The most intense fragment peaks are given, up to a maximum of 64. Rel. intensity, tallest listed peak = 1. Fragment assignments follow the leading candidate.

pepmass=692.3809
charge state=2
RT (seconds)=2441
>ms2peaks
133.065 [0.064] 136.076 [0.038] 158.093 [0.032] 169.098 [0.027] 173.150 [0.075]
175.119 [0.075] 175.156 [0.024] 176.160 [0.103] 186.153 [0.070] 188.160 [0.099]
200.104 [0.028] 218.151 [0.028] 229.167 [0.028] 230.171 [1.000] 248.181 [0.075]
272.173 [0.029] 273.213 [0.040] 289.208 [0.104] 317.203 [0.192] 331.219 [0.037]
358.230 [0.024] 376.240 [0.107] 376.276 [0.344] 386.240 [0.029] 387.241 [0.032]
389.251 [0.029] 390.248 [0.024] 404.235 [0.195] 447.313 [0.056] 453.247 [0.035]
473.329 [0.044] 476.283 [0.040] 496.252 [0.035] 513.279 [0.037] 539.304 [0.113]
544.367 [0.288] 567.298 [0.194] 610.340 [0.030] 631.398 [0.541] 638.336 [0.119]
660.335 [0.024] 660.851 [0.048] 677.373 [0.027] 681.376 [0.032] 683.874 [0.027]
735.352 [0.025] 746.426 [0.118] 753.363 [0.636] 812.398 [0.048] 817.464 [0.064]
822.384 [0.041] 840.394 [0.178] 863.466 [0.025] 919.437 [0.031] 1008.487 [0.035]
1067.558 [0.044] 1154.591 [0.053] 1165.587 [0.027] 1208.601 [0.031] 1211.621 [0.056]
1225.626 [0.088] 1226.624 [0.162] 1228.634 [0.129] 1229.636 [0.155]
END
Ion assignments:
230.171  tag ion
753.363  b5
631.398  y4
376.276  y1
544.367  y3
404.235  b2
567.298  b3
317.203  b1
840.394  b6
638.336  b4
746.426  y5
539.304  a3
376.240  a2
289.208  a1
817.464  y6
447.313  y2
812.398  a6
1067.558  y8
822.384  b6-18
136.076  Imm-Y
1008.487  b8
919.437  b7-18
610.340  a4
169.098  internal PA
683.874  parent-17^2
735.352  b5-18
Rank 1: [TMT6plex]-SSYADSPAK[TMT6plex]
How sure: 99%
Other contenders: none
PTMs: a TMT 6/10/11-plex tag on the N-terminus and a TMT 6/10/11-plex tag on K9 | Molecular formula: C55[13C]8H100N12[15N]2O20 | Calculated mass: 1382.7447 Da | Mass error: +1.8 ppm | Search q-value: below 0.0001 | Protein: Protein unc-13 homolog C (Unc13c, Q8K0T7) | Position in protein: 461-469 | Taxon: Mus musculus | Residues whose order the peaks leave open: none

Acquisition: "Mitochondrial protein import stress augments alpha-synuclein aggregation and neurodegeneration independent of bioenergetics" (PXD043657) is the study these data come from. The sample material stems from Mus musculus. The sample: material: spinal cord, Triton X-100 insoluble fraction; extract: 0.5% Triton X-100 insoluble fraction. The protein sample was treated with trypsin for digestion. Data were collected on Orbitrap Fusion Lumos.